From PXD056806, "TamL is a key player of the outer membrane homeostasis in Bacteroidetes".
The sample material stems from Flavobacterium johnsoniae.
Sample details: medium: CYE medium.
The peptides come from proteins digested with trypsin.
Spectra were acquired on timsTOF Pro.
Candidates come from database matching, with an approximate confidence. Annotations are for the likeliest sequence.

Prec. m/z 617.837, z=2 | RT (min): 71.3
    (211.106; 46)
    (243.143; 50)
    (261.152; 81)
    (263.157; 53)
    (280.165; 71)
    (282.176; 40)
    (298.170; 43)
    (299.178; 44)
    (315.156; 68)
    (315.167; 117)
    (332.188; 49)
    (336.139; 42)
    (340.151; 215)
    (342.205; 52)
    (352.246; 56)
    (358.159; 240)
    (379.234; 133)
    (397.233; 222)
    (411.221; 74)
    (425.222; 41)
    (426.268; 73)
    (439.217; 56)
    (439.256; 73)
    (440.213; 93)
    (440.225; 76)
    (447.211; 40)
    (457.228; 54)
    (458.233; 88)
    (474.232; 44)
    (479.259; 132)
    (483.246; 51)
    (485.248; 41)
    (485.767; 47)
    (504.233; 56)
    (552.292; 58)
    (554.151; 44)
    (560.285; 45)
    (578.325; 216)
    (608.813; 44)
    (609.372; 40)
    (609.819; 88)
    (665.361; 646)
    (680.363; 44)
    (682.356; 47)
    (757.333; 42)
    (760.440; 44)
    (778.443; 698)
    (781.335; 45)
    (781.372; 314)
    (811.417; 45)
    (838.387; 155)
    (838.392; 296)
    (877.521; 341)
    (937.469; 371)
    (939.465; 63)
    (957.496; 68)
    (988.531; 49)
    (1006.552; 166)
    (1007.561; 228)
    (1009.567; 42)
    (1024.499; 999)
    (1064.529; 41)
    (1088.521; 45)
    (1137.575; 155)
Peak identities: y2 (261.152), y3 (332.188), y4 (479.259), y5 (578.325), y6 (665.361), y7 (778.443), y8 (877.521), y8++ (439.256), y9 (1006.552), b3 (358.159), b4 (457.228), y2-H2O (243.143), y3-NH3 (315.167), y7-H2O (760.440), y9-H2O (988.531), b2-H2O (211.106), b3-H2O (340.151), b4-H2O (439.217), b5-H2O (552.292)
Best candidate: EVEVLSVFANK, 0.99
PTMs: none | Chemical formula: C56H91N13O18 | Matched intensity: 41% | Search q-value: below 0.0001 | From protein: Phosphate acetyltransferase (SAMN05444388_10446, A0A1M5M4L0) | Protein positions: 166-176 | Observed mass: 1233.659 Da